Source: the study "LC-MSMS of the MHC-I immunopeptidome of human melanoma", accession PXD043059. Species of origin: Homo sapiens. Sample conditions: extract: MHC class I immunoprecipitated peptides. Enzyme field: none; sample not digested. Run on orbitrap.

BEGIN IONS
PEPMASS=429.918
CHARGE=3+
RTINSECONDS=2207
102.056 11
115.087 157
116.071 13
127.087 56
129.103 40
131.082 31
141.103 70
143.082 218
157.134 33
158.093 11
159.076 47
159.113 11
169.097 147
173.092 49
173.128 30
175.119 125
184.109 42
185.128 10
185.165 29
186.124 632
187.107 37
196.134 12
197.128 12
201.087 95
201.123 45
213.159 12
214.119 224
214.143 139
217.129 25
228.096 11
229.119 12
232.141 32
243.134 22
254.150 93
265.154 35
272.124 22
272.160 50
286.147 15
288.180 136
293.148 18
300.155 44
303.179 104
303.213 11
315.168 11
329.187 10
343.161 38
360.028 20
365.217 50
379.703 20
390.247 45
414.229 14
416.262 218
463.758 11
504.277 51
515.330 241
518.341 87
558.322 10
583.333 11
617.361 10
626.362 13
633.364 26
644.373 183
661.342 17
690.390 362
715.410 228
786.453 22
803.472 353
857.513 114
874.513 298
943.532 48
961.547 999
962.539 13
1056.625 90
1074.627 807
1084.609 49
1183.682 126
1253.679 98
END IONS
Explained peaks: 175.12 (y1 +R); 303.21 (y2 +K); 390.25 (y3 +S); 518.34 (y4 +K); 633.36 (y5 +D); 690.39 (y6 +G); 803.47 (y7 +L); 874.51 (y8 +A); 961.55 (y9 +S); 1074.63 (y10 +I); 214.12 (b2 +NV); 414.23 (b4 +IS); 158.09 (y1-NH3); 786.45 (y7-NH3); 943.53 (y9-H2O); 1056.63 (y10-H2O); 186.12 (a2); 644.37 (precursor++); 131.08 (internal SA-CO); 157.13 (internal AL-CO); 159.08 (internal SA); 173.13 (internal IS-CO); 185.13 (internal AL); 185.17 (internal VI-CO); 201.12 (internal IS); 213.16 (internal VI); 254.15 (internal ISA-H2O); 272.16 (internal ISA)
Peptide: NVISALGDKSKR (high)
Monoisotopic mass: 1286.7306 Da | Explained intensity: 62% | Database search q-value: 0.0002 | Source protein: Kinesin-like protein KIF21A (KIF21A, Q7Z4S6) | Position in protein: 306-317 | Organism: Homo sapiens | Observed mass: 1286.732 Da | Order not fixed by the main ion series: N1-V2